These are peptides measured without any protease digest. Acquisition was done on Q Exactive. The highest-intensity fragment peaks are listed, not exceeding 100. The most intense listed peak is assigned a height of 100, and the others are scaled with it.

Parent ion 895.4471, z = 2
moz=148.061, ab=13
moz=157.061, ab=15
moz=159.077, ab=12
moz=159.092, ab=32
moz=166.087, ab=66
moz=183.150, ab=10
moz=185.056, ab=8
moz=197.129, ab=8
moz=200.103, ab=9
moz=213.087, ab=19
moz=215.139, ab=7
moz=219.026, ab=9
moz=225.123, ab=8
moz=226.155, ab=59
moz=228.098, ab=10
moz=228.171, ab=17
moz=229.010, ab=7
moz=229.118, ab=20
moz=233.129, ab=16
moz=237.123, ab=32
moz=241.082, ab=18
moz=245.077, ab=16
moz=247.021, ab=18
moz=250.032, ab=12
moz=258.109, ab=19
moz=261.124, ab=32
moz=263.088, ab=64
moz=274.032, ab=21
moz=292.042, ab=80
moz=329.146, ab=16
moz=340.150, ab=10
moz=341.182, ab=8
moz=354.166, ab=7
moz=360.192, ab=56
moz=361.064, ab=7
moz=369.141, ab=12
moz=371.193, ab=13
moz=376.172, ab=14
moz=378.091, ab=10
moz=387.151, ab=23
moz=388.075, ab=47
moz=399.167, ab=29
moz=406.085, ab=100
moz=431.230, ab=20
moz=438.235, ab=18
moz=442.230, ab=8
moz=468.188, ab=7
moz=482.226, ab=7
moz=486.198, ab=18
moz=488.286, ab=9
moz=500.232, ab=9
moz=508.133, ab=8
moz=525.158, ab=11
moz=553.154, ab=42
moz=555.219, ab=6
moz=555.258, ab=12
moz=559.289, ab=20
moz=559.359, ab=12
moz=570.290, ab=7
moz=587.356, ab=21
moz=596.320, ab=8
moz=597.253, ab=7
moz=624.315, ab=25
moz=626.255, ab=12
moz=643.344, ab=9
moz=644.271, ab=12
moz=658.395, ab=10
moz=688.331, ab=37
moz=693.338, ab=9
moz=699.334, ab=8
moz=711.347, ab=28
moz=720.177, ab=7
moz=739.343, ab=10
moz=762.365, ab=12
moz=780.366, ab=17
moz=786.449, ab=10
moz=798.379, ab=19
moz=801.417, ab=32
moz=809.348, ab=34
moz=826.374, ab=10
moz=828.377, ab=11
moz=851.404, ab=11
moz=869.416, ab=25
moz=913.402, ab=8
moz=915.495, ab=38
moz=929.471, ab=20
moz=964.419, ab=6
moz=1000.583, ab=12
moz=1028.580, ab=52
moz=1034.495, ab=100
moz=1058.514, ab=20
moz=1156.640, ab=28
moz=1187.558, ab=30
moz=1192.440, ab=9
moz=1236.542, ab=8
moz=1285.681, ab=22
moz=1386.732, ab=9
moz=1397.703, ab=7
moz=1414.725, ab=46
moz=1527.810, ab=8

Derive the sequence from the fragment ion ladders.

The precursor's neutral mass is 1788.880 Da, given m/z 895.4471 and charge 2+.

In the y series, reading runs from the C-terminus and begins at water plus a proton (19.018):
y1 148.061: +129.043 = E
y2 263.088: +115.027 = D
y3 376.172: +113.084 = L/I
Delta (MH+ - last y): 1413.71 = an unassigned stretch

b series, N-terminal end first, starting from the mass of a proton (1.007):
b2 228.171: +227.164 = a mass that would fit K + V
b4 488.286: +260.115 = a mass that would fit L/I + M(+15.99), or P + Y
b5 587.356: +99.070 = V
b6 658.395: +71.039 = A
b7 786.449: +128.054 = Q
b8 915.495: +129.046 = E
b9 1028.580: +113.085 = L/I
b10 1156.640: +128.060 = Q
b11 1285.681: +129.041 = E
b12 1414.725: +129.044 = E
b13 1527.810: +113.085 = L/I
What is left from the last b ion to MH+ less water: 244.07 = a mass that would fit D + E

These singly charged ions give only part of the sequence: <gap 227.164><gap 260.115>VAQELQEELDE. L = Leu or Ile.

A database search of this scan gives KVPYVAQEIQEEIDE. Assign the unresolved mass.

The gap of 227.164 is KV, calculated 227.163.
The gap of 260.115 is PY, calculated 260.116.
Peptide mass: 1788.878 Da (calculated).

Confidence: 0.99
Fragment ions: y1 at 148.061; b2 at 228.171; y2-H2O at 245.077; y2 at 263.088; y3 at 376.172; b4 at 488.286; a5 at 559.359; b5 at 587.356; b11 2+ at 643.344; b6 at 658.395; b7 at 786.449; b8 at 915.495; a9 at 1000.583; b9 at 1028.580; b10 at 1156.640; b11 at 1285.681; a12 at 1386.732; b12-NH3 at 1397.703; b12 at 1414.725; b13 at 1527.810